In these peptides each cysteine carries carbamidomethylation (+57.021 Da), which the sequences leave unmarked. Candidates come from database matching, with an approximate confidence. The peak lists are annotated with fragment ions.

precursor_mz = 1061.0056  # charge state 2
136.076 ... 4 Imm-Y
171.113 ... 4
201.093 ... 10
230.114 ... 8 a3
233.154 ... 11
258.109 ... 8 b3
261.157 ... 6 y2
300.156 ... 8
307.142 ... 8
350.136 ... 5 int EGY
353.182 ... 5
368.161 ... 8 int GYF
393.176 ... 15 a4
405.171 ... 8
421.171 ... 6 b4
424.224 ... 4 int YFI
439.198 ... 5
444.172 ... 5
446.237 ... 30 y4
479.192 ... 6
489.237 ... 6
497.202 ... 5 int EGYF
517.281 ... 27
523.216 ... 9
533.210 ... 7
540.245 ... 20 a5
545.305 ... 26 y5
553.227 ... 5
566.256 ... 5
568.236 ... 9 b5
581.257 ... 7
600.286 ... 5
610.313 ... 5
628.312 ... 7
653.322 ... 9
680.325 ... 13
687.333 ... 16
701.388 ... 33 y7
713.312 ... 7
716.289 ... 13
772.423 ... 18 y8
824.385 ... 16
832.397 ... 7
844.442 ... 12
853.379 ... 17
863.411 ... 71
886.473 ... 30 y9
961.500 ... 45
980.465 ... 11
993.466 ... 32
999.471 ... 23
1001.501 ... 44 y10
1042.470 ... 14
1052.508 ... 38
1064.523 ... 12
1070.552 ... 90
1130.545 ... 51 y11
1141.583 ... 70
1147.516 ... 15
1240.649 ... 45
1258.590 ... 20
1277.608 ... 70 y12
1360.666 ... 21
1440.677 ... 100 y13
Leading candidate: AEGYFIYFEDNAGVVANNK [99%]
Formula: C97H137N23O31
Bonds covered: 13 of 18
From protein: 60S ribosomal protein L23, putative (BN1205_096100, B9PK53)
Position in protein: 90-108
Protein's organism: Toxoplasma gondii
Neutral mass: 2119.997 Da

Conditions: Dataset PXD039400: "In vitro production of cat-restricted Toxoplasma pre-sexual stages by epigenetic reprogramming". Organisms in this study: Homo sapiens and Toxoplasma gondii RH. The sample: strain: RH AP2XII-1 mAID / AP2XI-2 mAID; material: infected human foreskin fibroblast cells; genotype: AP2XII-1 and AP2XI-2 conditional double knockdown (auxin-inducible degron); treatment: indole-3-acetic acid (AP2 depletion); time: 48 h; medium: DMEM with 10% fetal bovine serum. The sample was digested using trypsin. The instrument was Q Exactive HF.